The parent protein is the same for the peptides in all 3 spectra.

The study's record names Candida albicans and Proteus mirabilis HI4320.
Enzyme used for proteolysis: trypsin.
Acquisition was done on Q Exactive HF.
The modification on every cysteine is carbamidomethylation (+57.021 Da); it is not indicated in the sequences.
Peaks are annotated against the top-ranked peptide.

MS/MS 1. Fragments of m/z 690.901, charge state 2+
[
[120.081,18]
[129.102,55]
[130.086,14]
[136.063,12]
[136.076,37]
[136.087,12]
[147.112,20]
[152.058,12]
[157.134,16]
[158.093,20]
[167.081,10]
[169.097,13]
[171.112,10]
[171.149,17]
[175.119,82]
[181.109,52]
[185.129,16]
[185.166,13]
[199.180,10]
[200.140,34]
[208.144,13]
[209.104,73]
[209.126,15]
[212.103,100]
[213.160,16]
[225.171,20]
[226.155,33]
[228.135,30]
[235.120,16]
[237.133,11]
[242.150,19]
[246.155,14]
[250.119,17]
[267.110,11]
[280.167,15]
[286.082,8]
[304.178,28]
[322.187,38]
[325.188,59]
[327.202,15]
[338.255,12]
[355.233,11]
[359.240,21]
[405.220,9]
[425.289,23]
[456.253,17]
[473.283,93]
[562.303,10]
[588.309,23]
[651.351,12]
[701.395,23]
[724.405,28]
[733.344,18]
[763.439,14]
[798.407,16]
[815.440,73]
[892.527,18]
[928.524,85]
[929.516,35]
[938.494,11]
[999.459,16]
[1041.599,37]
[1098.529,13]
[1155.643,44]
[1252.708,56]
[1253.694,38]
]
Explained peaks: 175.119 (y1); 246.155 (y2); 359.240 (y3); 473.283 (y4); 588.309 (y5); 701.395 (y6); 815.440 (y7); 928.524 (y8); 1041.599 (y9); 1155.643 (y10); 1252.708 (y11); 226.155 (b2); 158.093 (y1-NH3); 456.253 (y4-NH3); 798.407 (y7-NH3); 208.144 (b2-H2O); 209.126 (b2-NH3); 322.187 (b3-H2O); 325.188 (int PNI)
Candidate: KPNILNIDNIAR
Assignment confidence: 99%

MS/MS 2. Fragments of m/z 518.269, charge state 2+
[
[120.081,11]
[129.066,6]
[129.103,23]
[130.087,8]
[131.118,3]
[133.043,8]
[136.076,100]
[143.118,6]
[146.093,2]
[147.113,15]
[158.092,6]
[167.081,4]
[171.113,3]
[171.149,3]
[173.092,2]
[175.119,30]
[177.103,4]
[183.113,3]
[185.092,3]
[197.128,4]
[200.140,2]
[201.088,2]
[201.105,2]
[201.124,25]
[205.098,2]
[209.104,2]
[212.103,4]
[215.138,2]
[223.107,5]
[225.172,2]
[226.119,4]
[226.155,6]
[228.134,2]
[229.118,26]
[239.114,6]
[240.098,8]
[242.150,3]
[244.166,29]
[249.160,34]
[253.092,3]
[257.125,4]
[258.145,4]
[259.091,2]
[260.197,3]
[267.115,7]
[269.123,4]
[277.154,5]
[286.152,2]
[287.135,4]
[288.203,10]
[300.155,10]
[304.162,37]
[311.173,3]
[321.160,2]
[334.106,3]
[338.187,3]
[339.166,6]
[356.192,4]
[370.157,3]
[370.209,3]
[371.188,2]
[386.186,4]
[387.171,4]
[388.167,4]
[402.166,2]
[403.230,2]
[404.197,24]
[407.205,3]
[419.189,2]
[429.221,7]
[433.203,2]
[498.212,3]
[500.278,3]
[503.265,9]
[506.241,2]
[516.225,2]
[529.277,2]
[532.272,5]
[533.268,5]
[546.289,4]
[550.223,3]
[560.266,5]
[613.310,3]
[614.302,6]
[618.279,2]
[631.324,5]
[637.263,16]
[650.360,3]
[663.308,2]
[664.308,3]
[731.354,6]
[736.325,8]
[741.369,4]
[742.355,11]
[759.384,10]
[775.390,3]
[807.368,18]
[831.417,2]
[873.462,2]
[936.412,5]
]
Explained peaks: 147.113 (y1); 244.166 (y2); 404.197 (y3); 503.265 (y4); 631.324 (y5); 759.384 (y6); 277.154 (b2); 533.268 (b4); 129.103 (y1-H2O); 130.087 (y1-NH3); 226.155 (y2-H2O); 386.186 (y3-H2O); 387.171 (y3-NH3); 614.302 (y5-NH3); 742.355 (y6-NH3); 249.160 (a2); 356.192 (int QQV); 370.209 (int LQQ); 388.167 (int QVC); 516.225 (int QQVC); 133.043 (imm. C(cam)); 136.076 (imm. Y)
Candidate: YLQQVCPK
Assignment confidence: 99%

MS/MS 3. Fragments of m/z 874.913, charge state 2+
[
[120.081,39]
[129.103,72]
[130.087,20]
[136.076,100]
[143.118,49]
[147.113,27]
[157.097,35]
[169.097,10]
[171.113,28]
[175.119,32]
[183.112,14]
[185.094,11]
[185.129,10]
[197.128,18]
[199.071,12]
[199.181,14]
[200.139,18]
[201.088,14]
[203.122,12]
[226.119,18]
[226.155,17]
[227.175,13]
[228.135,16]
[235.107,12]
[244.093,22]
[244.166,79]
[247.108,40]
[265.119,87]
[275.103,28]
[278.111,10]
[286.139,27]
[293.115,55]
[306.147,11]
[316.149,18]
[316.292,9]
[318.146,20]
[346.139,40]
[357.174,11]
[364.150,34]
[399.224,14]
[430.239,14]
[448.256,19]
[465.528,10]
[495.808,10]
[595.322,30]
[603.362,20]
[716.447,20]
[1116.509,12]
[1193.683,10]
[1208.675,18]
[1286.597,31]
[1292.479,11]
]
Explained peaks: 147.113 (y1); 244.166 (y2); 448.256 (y4); 595.322 (y5); 1116.509 (y9); 1286.597 (y11); 293.115 (b2); 364.150 (b3); 129.103 (y1-H2O); 130.087 (y1-NH3); 226.155 (y2-H2O); 275.103 (b2-H2O); 346.139 (b3-H2O); 265.119 (a2); 143.118 (int AV-CO); 157.097 (int VG); 171.113 (int AV); 228.135 (int AVG); 235.107 (int YA); 244.093 (int EN); 357.174 (int IEN); 399.224 (int VGIE); 120.081 (imm. F); 136.076 (imm. Y)
Candidate: EYAVGIENYDFGFPK
Assignment confidence: 99%

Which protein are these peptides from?
ADP compounds hydrolase (nudE, B4F029, Proteus mirabilis).

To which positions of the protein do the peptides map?
KPNILNIDNIAR (6-17), EYAVGIENYDFGFPK (64-78), YLQQVCPK (178-185).

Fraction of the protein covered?
Residues covered: 35; residues in the protein: 185; coverage: 19%.